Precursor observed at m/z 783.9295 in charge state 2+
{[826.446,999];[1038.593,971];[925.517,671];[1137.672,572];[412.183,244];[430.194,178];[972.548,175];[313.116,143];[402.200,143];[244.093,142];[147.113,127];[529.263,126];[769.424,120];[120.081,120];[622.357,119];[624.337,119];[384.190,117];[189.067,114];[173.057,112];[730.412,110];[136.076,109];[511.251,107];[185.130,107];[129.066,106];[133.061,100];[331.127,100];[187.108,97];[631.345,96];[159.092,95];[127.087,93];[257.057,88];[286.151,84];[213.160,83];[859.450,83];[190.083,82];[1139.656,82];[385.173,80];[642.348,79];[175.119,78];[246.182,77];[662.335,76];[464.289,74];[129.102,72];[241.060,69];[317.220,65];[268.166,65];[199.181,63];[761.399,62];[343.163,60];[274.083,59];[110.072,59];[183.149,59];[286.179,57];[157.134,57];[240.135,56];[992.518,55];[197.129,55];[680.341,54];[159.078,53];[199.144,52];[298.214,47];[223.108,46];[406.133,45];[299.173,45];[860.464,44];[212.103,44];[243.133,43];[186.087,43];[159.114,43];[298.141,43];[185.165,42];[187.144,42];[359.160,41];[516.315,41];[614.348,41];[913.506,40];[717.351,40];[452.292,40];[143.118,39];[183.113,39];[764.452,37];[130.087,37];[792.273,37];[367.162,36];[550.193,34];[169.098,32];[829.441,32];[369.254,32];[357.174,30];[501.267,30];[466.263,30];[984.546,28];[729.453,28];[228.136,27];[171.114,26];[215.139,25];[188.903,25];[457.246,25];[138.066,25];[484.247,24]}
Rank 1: AGDSVVLVGFGTFAVK - confident, 99%
Precursor error: -0.6 ppm
Intensity explained: 64%
Bonds covered: 13 of 15
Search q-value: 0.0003
Species: Pseudomonas aeruginosa
Order not fixed by the main ion series: A1-G2, G11-T12
Fragment annotation: 826.446 [y8], 1038.593 [y10], 925.517 [y9], 1137.672 [y11], 412.183 [b5-H2O], 430.194 [b5], 313.116 [b4-H2O], 402.200 [a5], 244.093 [b3], 147.113 [y1], 529.263 [b6], 769.424 [y7], 120.081 [imm(F)], 622.357 [y6], 624.337 [b7-H2O], 173.057 [int GD], 511.251 [b6-H2O], 129.066 [b2], 331.127 [b4], 187.108 [int SV], 213.160 [int VL], 642.348 [b7], 246.182 [y2], 464.289 [y4], 129.102 [y1-H2O], 317.220 [y3], 268.166 [int SVV-H2O], 286.179 [int SVV], 159.078 [int GT], 199.144 [int VV], 159.114 [int SV-CO], 185.165 [int VL-CO], 359.160 [int GDSV], 614.348 [a7], 143.118 [int AV-CO], 130.087 [y1-NH3], 169.098 [int SV-H2O], 501.267 [a6], 171.114 [int AV]

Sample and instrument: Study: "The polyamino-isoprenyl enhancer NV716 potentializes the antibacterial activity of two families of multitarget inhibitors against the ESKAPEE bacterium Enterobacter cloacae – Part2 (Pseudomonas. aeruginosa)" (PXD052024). Sample species: Pseudomonas aeruginosa BWHPSA046. Experimental condition: strain: PAO1; material: total cell lysate; extract: streptavidin enrichment of desthiobiotin-clicked proteins. The peptides come from proteins digested with trypsin. Acquisition was done on Q Exactive Plus. Charge deconvolution was applied to those fragments whose charge was readable.